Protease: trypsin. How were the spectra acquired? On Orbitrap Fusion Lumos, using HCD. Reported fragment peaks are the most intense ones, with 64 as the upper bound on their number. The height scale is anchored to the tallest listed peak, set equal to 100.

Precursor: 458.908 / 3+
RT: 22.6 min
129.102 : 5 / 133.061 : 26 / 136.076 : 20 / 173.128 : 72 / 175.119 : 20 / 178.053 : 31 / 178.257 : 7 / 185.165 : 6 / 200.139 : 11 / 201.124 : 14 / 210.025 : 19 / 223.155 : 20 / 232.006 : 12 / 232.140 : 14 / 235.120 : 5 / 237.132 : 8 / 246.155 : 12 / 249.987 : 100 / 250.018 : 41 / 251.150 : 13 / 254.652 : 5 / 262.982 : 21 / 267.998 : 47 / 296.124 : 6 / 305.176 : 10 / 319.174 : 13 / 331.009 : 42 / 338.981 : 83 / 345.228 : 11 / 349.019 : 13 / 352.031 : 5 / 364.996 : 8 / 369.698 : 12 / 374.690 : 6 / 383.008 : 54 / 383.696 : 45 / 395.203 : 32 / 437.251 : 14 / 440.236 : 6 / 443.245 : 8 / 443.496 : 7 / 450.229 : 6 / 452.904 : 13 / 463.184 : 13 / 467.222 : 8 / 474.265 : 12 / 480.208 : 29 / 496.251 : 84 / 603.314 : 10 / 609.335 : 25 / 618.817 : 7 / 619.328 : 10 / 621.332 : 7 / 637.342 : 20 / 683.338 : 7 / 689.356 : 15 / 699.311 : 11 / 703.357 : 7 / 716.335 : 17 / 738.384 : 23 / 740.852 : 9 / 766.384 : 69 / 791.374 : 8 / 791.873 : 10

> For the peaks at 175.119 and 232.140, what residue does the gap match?
Gap of 57.021 observed, consistent with residue mass 57.021 for glycine (G).

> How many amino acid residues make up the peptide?
It has 11 residues.

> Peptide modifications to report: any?
Negative.

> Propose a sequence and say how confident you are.
HRLTEEITYGR (prob. 98%)

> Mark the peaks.
ion	m/z
y1+	175.12
y2+	232.14
y3+	395.20
y4+	496.25
y5+	609.34
y6+	738.38
y10++	619.33
b4++	254.65
b5+	637.34
b5++	319.17
b6+	766.38
b6++	383.70
b7++	440.24
b6-H2O++	374.69
precursor-H2O+++	452.90
imm. Y	136.08

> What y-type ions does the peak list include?
y1, y2, y3, y4, y5, y6 and y10.